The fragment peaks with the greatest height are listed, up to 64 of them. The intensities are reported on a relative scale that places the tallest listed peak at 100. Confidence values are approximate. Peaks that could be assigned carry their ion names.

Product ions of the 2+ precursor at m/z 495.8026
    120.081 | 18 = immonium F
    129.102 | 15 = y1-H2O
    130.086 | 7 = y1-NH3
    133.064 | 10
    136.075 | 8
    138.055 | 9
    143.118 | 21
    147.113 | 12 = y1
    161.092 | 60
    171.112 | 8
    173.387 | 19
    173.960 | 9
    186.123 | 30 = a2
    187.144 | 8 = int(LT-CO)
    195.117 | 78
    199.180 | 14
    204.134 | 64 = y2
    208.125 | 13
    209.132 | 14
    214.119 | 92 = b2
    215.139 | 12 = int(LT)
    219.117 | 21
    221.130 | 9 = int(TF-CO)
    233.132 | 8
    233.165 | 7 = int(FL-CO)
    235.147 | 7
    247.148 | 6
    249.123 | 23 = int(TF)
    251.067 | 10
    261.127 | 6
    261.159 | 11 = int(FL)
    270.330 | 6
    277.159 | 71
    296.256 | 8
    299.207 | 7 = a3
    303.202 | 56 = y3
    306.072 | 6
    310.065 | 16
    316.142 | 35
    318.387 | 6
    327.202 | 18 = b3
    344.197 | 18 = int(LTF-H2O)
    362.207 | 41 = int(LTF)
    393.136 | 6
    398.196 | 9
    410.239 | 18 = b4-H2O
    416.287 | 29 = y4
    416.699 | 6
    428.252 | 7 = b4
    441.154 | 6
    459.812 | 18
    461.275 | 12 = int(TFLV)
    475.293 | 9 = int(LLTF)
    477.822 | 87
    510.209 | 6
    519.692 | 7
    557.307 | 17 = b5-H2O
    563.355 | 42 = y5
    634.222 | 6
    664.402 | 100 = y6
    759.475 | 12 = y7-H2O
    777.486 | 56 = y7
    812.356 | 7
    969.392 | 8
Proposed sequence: (+43.01)-GLLTFLVGK
Conf.: strong
Molecular formula: C47H79N11O12 | Calculated mass: 989.5910 Da | Precursor error: -0.3 ppm | Cleavages seen: 7 of 8 | Neutral mass: 989.591 Da | Residues whose order the peaks leave open: G1-L2

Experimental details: Sample details: organism: human gut microbiota; material: fecal microbes (stool). Proteins were cut into peptides with trypsin. The instrument was Orbitrap Fusion, and the fragmentation method was HCD.